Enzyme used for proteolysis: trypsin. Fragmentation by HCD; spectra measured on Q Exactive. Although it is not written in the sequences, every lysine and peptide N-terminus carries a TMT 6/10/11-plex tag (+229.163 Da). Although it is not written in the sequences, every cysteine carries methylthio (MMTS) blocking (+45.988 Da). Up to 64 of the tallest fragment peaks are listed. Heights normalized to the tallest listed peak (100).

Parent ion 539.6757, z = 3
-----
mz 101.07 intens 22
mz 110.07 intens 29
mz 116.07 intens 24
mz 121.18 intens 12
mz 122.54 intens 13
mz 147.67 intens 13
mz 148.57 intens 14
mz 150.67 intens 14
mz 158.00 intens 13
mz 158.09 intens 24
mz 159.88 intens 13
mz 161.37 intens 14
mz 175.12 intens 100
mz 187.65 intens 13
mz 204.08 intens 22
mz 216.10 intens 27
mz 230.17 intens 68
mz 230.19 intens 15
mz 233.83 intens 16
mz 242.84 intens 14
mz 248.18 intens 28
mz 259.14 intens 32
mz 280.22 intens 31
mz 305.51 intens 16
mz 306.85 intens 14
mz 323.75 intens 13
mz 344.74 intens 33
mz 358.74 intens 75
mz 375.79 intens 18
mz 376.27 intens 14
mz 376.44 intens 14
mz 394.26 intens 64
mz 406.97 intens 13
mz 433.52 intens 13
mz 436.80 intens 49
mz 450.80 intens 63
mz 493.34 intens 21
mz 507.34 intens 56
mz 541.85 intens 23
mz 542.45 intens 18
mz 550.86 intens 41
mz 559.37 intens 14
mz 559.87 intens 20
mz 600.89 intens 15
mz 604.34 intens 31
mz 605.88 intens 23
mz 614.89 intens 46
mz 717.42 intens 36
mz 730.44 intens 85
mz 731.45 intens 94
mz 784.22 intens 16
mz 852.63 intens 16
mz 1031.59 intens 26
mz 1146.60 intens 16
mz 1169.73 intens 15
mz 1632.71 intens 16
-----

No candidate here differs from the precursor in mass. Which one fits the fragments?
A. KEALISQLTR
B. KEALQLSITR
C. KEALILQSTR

Option A, KEALISQLTR.

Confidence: 0.99
Fragment assignments:
y1	175.12
y5	604.34
y6	717.42
b2²⁺	358.74
b3²⁺	394.26
b4²⁺	450.80
b5²⁺	507.34
b6²⁺	550.86
b7²⁺	614.89
y1-NH3	158.09
y2-NH3	259.14
b6-H2O²⁺	541.85
b7-H2O²⁺	605.88
immonium Q	101.07
whole tag	230.17